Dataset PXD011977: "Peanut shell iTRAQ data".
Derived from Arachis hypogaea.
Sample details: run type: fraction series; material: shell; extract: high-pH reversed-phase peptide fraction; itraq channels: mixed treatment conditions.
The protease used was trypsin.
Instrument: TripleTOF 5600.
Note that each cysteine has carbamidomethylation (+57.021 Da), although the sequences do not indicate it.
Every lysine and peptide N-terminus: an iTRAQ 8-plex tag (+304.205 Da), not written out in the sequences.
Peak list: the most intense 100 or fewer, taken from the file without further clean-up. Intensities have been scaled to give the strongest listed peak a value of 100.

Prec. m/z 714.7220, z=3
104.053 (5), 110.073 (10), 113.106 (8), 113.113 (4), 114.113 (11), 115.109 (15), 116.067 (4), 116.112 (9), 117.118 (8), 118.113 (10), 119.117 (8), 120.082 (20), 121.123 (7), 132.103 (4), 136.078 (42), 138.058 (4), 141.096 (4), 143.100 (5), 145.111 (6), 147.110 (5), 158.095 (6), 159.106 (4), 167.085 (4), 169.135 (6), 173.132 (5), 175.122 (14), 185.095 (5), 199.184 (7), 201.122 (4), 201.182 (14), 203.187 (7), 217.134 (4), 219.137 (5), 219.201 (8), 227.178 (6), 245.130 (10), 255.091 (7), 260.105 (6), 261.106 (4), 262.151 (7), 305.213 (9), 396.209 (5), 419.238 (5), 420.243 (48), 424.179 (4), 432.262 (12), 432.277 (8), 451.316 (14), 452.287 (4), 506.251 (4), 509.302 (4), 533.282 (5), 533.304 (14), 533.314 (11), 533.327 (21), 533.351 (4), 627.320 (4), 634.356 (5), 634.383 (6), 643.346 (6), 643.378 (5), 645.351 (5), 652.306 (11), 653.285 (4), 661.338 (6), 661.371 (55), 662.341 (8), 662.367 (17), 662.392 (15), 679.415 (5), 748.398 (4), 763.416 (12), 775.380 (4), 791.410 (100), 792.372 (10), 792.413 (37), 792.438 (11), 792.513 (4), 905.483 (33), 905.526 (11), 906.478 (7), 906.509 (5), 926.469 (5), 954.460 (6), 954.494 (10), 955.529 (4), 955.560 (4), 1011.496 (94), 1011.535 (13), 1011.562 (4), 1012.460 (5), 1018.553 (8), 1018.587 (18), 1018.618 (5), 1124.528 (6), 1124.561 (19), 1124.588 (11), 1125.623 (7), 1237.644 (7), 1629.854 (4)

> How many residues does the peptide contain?
Residue count: 16.

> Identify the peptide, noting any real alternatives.
DLEEYGILLMQTGLSR (0.99)

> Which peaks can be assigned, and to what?
104.05 imm. M, 113.11 reporter, 113.11 reporter, 114.11 reporter, 115.11 reporter, 116.11 reporter, 117.12 reporter, 118.11 reporter, 119.12 reporter, 121.12 reporter, 136.08 imm. Y, 158.10 y1-NH3, 175.12 y1, 227.18 int IL, 245.13 int LM, 262.15 y2, 305.21 whole tag, 420.24 b1, 432.26 y4, 533.30 y5, 533.33 b2, 634.38 a3, 643.35 y6-H2O, 661.37 y6, 763.42 a4, 775.38 y7-NH3, 791.41 b4, 792.41 b4+i, 905.48 y8, 906.48 y8+i, 954.46 b5, 1011.50 b6, 1018.59 y9, 1124.59 b7, 1237.64 b8

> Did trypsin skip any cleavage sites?
The peptide contains none.

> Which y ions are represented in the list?
y1, y2, y4, y5, y6, y8 and y9.